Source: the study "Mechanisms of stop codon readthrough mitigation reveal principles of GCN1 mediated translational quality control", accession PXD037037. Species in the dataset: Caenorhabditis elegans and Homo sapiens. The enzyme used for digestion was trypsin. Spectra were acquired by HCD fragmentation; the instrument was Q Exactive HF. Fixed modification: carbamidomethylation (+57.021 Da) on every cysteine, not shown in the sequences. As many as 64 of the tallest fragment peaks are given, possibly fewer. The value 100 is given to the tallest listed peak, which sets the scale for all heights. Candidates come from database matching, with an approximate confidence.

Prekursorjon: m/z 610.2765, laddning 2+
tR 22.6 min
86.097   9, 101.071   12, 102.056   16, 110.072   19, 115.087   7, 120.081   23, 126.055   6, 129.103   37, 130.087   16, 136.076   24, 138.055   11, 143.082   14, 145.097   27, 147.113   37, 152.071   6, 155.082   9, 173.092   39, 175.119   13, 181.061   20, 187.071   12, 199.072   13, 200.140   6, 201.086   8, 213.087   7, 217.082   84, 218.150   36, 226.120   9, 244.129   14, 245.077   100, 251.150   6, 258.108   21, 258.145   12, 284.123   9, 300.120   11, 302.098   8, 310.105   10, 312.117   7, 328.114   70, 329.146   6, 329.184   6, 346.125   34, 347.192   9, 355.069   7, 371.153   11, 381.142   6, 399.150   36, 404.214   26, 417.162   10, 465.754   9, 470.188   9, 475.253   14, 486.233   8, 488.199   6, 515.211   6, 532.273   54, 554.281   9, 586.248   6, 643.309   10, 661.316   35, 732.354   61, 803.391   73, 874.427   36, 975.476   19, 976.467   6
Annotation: 102.056 Imm-E; 115.087 internal-AA-CO; 129.103 y1-H2O; 130.087 y1-NH3; 143.082 internal-AA; 145.097 internal-TA-CO; 147.113 y1; 155.082 internal-TA-H2O; 173.092 internal-TA; 187.071 internal-EG; 200.140 y2-H2O; 201.086 internal-AE; 217.082 a2; 218.150 y2; 226.120 internal-TAA-H2O; 244.129 internal-TAA; 245.077 b2; 258.108 internal-AEG; 328.114 b3-H2O; 329.146 internal-AAEG; 329.184 y3-H2O; 346.125 b3; 347.192 y3; 399.150 b4-H2O; 404.214 y4; 417.162 b4; 470.188 b5-H2O; 475.253 y5; 488.199 b5; 532.273 y6; 643.309 y7-H2O; 661.316 y7; 732.354 y8; 803.391 y9; 874.427 y10; 975.476 y11
Best candidate: DETAAAEGAGEAK 0.99
Modifications: none | Calculated monoisotopic mass: 1218.5364 Da | Precursor mass error: +1.7 ppm | Explained intensity: 77% | Bond coverage: 11 of 12 | Protein: Calponin homology domain-containing protein (chdp-1, P91027) | Organism: Caenorhabditis elegans | Stretches of unproven order: D1-E2